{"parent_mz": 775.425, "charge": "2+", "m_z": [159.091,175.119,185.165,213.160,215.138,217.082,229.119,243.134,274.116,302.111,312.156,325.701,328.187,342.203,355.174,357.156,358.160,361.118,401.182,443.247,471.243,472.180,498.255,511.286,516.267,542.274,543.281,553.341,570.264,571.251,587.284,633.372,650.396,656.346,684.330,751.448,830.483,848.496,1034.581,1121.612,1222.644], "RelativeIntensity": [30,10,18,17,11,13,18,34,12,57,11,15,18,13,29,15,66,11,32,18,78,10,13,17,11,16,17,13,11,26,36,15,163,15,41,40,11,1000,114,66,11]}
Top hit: VLDTSWPTPPPALR, 99%
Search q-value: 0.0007
Organism: Homo sapiens
Order taken from the database: V1-L2, P10-L13
Ion assignments: 175.119 = y1, 553.341 = y5, 650.396 = y6, 751.448 = y7, 848.496 = y8, 1034.581 = y9, 1121.612 = y10, 1222.644 = y11, 213.160 = b2, 328.187 = b3, 516.267 = b5, 633.372 = y6-NH3, 830.483 = y8-H2O, 498.255 = b5-H2O, 684.330 = b6-H2O, 185.165 = a2, 217.082 = DT internal, 229.119 = LD internal, 274.116 = SW internal, 159.091 = imm(W)

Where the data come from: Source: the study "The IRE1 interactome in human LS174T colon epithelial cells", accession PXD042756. The sample derives from Homo sapiens. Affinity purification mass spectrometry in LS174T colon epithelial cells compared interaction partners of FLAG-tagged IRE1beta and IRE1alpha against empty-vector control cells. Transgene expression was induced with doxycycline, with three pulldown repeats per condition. Sample details: strain: LS174T; material: colon epithelial cell line. The digest was prepared with trypsin. The experiment used Q Exactive as its mass spectrometer. Fragments with a clear isotope pattern were recalculated as singly charged ions.